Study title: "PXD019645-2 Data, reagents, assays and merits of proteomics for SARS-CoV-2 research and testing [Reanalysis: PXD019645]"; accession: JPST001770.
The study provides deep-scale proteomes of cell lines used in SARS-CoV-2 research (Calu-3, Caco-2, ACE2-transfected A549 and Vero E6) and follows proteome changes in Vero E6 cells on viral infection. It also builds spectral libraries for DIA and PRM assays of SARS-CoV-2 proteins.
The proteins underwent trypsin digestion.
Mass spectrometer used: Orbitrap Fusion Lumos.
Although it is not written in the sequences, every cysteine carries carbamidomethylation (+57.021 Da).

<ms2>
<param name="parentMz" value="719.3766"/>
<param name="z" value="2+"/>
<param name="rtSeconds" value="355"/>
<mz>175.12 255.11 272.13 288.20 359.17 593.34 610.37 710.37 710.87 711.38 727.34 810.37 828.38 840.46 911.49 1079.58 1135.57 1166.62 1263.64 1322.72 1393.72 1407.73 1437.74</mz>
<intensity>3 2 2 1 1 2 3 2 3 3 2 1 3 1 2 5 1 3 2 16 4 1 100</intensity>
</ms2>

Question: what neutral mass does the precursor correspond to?
In daltons, 1436.739, from (m/z − 1.00728) × 2.

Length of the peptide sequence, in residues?
Its length is 13 residues.

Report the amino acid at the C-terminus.
Arginine (R).

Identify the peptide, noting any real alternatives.
DRSPAAETPPLQR, 0.99

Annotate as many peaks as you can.
1437.74 prec | 1322.72 y12 | 1079.58 y10 | 610.37 y5 | 710.87 prec-NH3++ | 828.38 b8 | 175.12 y1 | 1166.62 y11 | 255.11 b2-NH3 | 727.34 b7 | 593.34 y5-NH3 | 272.13 b2 | 1263.64 b12 | 911.49 y8 | 710.37 prec-H2O++ | 359.17 b3 | 840.46 y7 | 810.37 b8-H2O | 1135.57 b11

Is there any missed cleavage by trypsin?
The chain stayed uncut after R2, which makes 1.

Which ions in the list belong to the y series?
y1, y5, y7, y8, y10, y11 and y12.

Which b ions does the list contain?
b2, b3, b7, b8, b11 and b12.

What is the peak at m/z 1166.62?
The ion y11 gives the peak at m/z 1166.62; it corresponds to the last 11 residues (SPAAETPPLQR), charge 1+.